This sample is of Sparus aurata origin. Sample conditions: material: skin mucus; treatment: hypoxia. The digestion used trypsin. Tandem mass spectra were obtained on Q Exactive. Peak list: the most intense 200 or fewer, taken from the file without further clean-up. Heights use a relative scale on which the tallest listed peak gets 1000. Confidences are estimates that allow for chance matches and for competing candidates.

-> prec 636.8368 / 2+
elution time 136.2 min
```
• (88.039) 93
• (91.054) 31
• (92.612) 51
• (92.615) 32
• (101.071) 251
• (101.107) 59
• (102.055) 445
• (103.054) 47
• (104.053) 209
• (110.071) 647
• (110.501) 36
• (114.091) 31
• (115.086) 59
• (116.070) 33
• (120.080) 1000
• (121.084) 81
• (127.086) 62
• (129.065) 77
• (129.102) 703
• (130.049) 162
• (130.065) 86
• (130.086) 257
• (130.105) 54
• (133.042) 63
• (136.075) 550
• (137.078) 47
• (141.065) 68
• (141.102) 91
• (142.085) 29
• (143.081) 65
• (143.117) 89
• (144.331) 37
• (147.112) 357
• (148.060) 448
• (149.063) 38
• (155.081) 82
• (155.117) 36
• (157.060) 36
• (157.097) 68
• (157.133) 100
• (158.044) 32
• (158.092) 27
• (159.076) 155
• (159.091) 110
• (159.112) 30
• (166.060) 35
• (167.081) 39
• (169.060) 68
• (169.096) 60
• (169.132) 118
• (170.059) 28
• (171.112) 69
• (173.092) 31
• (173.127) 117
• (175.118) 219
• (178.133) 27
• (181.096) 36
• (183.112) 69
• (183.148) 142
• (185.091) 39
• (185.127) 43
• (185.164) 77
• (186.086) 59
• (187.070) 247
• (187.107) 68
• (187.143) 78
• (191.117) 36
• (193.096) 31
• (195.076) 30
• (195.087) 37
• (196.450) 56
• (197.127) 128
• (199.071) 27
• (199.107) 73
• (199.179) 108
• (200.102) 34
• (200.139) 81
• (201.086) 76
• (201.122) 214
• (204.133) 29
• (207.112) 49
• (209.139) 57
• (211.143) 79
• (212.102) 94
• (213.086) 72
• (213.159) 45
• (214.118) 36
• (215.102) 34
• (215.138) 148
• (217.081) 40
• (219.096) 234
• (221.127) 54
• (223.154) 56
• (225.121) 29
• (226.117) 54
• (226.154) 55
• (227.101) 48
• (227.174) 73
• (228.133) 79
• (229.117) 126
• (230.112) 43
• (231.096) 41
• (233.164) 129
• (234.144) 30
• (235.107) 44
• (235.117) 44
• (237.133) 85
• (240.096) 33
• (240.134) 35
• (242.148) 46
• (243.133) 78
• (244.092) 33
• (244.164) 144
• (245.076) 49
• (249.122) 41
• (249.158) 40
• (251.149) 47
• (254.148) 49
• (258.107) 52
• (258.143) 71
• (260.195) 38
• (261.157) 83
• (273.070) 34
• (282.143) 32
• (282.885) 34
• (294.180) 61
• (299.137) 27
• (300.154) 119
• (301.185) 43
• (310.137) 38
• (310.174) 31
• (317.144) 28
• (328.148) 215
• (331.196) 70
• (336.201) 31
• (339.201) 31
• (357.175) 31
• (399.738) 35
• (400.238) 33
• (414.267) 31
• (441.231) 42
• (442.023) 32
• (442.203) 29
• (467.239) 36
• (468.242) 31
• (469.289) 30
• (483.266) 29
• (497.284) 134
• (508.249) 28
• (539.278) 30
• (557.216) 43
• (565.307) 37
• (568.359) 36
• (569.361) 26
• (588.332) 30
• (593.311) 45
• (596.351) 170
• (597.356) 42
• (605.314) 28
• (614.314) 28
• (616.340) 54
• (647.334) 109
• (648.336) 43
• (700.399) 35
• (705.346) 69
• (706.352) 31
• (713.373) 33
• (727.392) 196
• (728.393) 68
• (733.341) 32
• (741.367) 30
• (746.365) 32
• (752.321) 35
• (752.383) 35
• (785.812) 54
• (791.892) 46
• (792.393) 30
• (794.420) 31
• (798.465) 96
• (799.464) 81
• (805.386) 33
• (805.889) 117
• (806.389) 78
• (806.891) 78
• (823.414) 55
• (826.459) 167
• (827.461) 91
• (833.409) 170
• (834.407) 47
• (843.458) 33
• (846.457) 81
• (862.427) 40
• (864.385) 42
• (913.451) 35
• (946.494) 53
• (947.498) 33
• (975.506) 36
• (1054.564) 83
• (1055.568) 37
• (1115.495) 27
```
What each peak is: {"88.039": "immonium D", "102.055": "immonium E", "104.053": "immonium M", "110.071": "immonium H", "120.080": "immonium F", "121.084": "immonium F M+1", "130.049": "y1-H2O", "148.060": "y1", "149.063": "y1 M+1", "201.086": "y2-H2O", "219.096": "y2", "233.164": "a2", "261.157": "b2", "300.154": "int. LDA", "336.201": "int. VHV", "467.239": "int. VHVM", "469.289": "a4", "483.266": "int. FVHV", "497.284": "b4", "568.359": "a5", "569.361": "a5 M+1", "596.351": "b5", "597.356": "b5 M+1", "727.392": "b6", "728.393": "b6 M+1", "798.465": "a7", "799.464": "a7 M+1", "826.459": "b7", "827.461": "b7 M+1", "1054.564": "b9", "1055.568": "b9 M+1"}
Likeliest peptide: LFVHVMVLDAE - 99%
Modified residues: none; Elemental formula: C59H93N13O16S; Monoisotopic mass: 1271.6584 Da; Intensity explained: 31%; Bond coverage: 7 of 10; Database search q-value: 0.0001; Protein: Phosphoinositide phospholipase C (PLCD1, A0A671YCM3); Position in protein: 764-774; Observed mass: 1271.659 Da